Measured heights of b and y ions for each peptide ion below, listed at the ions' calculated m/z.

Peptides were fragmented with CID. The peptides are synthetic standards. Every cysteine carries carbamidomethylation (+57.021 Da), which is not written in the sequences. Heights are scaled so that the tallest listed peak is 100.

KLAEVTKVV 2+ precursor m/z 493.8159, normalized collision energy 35
(217.155 18) y2
(242.186 6) b2
(313.223 3) b3
(345.250 4) y3
(385.742 6) b7(2+)
(429.768 1) y8(2+)
(435.276 100) b8(2+)
(442.266 6) b4
(446.297 8) y4
(541.334 13) b5
(545.366 7) y5
(642.382 18) b6
(674.408 6) y6
(745.445 26) y7
(770.477 58) b7
(858.529 24) y8
(869.545 5) b8

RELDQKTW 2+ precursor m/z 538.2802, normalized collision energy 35
(205.097 11) y1
(257.635 2) b4(2+)
(286.151 2) b2
(306.145 38) y2
(385.711 2) b6(2+)
(399.235 4) b3
(434.240 4) y3
(436.235 63) b7(2+)
(514.262 75) b4
(562.298 25) y4
(642.321 16) b5
(677.325 2) y5
(770.416 100) b6
(871.463 6) b7

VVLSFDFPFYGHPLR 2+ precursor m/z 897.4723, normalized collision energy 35
(312.228 2) b3
(385.256 19) y3
(399.260 2) b4
(445.238 2) y7(2+)
(493.764 2) y8(2+)
(522.315 9) y4
(546.329 2) b5
(567.298 10) y9(2+)
(579.336 27) y5
(624.812 3) y10(2+)
(661.356 15) b6
(698.346 8) y11(2+)
(742.399 33) y6
(753.874 1) b13(2+)
(798.404 43) y13(2+)
(808.424 9) b7
(810.417 4) b14(2+)
(847.938 6) y14(2+)
(889.468 18) y7
(905.477 1) b8
(986.521 100) y8
(1052.545 2) b9
(1133.589 56) y9
(1215.609 5) b10
(1248.616 28) y10
(1272.630 2) b11
(1395.684 12) y11
(1409.689 26) b12
(1482.716 9) y12
(1595.801 3) y13
(1619.826 4) b14

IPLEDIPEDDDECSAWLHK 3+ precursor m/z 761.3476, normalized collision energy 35
(284.172 6) y2
(324.228 3) b3
(371.206 2) y6(2+)
(397.256 7) y3
(451.221 7) y7(2+)
(453.271 5) b4
(515.742 7) y8(2+)
(568.298 21) b5
(573.256 14) y9(2+)
(583.335 13) y4
(630.769 12) y10(2+)
(654.372 11) y5
(681.382 39) b6
(688.283 11) y11(2+)
(741.404 21) y6
(752.804 25) y12(2+)
(778.435 2) b7
(801.330 100) y13(2+)
(857.872 28) y14(2+)
(901.435 17) y7
(907.477 8) b8
(915.386 25) y15(2+)
(979.907 37) y16(2+)
(1022.504 9) b9
(1030.477 5) y8
(1036.449 53) y17(2+)
(1068.465 23) b18(2+)
(1084.976 22) y18(2+)
(1137.531 8) b10
(1145.504 4) y9
(1252.558 8) b11
(1260.531 3) y10
(1375.558 3) y11
(1381.601 5) b12
(1601.654 4) y13
(1699.700 3) b15

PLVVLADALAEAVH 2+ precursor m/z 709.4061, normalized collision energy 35
(211.144 9) b2
(255.145 2) y2
(310.213 33) b3
(326.182 10) y3
(409.281 32) b4
(455.225 25) y4
(522.365 42) b5
(526.262 43) y5
(554.803 3) y11(2+)
(593.402 32) b6
(604.338 2) y12(2+)
(639.346 25) y6
(779.466 20) b8
(825.410 59) y8
(892.550 30) b9
(896.447 100) y9
(963.587 29) b10
(1009.531 64) y10
(1092.630 15) b11
(1108.600 48) y11
(1163.667 7) b12
(1207.668 25) y12
(1262.735 10) b13

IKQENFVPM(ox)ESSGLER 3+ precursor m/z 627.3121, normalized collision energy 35
(430.237 4) b7(2+)
(474.267 2) y4
(478.764 2) b8(2+)
(511.235 100) y9(2+)
(552.281 3) b9(2+)
(560.769 22) y10(2+)
(561.299 7) y5
(613.330 2) b5
(616.803 3) b10(2+)
(648.331 3) y6
(660.319 3) b11(2+)
(760.399 5) b6
(777.374 4) y7
(819.875 3) y14(2+)
(853.409 2) b15(2+)
(859.467 35) b7
(924.409 1) y8
(1021.462 12) y9

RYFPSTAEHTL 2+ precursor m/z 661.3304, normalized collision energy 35
(233.150 2) y2
(370.208 6) y3
(467.240 12) b3
(476.730 1) b8(2+)
(499.251 2) y4
(545.259 43) b9(2+)
(564.293 1) b4
(570.288 2) y5
(595.783 100) b10(2+)
(651.325 3) b5
(752.373 3) b6
(758.368 1) y7
(823.410 9) b7
(855.421 6) y8
(952.452 36) b8
(1089.511 7) b9

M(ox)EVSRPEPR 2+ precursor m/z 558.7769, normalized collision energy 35
(175.119 6) y1
(272.172 91) y2
(420.738 9) y7(2+)
(498.267 9) y4
(619.287 6) b5
(845.382 100) b7

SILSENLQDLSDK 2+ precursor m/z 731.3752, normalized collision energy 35
(262.140 6) y2
(314.207 12) b3
(349.172 31) y3
(401.239 4) b4
(462.256 12) y4
(530.282 4) b5
(531.259 2) y9(2+)
(574.775 4) y10(2+)
(577.283 37) y5
(631.317 100) y11(2+)
(644.325 6) b6
(687.859 4) y12(2+)
(705.341 44) y6
(757.409 11) b7
(818.425 20) y7
(885.468 10) b8
(932.468 45) y8
(1000.495 9) b9
(1061.511 25) y9
(1113.579 17) b10
(1148.543 73) y10
(1200.611 6) b11
(1261.627 31) y11
(1315.638 4) b12